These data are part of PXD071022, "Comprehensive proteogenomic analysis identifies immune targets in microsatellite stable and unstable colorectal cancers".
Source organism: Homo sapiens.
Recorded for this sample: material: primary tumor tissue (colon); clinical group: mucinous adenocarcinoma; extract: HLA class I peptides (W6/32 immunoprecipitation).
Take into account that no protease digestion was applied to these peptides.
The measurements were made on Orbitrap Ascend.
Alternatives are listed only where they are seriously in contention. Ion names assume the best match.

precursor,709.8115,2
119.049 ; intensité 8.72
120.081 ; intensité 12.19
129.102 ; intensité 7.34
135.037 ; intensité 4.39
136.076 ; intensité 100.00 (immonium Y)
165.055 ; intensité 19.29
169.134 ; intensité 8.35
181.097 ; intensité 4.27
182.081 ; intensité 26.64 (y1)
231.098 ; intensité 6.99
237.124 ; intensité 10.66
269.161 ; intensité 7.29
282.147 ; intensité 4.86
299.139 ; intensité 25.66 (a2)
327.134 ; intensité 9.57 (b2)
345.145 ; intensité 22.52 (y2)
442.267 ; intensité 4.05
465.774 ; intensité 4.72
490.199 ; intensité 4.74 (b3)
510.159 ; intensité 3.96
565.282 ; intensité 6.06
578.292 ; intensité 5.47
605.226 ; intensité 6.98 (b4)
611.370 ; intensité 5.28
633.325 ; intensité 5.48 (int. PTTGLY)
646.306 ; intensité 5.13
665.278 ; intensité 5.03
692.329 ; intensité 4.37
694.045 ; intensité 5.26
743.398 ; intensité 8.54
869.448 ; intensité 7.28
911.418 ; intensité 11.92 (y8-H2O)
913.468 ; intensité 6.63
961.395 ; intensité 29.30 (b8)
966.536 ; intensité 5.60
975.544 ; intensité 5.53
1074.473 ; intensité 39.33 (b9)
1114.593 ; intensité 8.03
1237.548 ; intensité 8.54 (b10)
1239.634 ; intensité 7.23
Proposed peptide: YYYDPTTGLYY, 99%
Modified residues: none | Elemental formula: C70H87N11O21 | Explained intensity: 60% | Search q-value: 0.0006 | Neutral mass: 1417.608 Da